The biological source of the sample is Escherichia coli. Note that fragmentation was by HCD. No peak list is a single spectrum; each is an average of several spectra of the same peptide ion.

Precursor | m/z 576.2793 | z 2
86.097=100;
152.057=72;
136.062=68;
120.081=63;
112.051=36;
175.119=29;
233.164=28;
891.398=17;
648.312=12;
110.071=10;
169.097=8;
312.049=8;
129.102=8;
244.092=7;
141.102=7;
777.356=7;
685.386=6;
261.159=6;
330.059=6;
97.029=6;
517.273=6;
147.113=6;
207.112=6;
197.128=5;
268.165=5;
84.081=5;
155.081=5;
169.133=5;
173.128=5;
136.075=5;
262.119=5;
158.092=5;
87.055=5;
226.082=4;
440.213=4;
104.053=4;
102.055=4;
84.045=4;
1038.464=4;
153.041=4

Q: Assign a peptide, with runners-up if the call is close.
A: IFNEMNLDR [99%]

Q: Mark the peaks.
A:
- 84.045: immonium E-H2O
- 86.097: immonium L/I
- 87.055: immonium N
- 102.055: immonium E
- 104.053: immonium M
- 120.081: immonium F
- 158.092: y1-NH3
- 175.119: y1
- 226.082: internal NE-H2O
- 233.164: a2
- 244.092: internal NE
- 261.159: b2
- 262.119: internal FN
- 517.273: y4
- 648.312: y5
- 777.356: y6
- 891.398: y7
- 1038.464: y8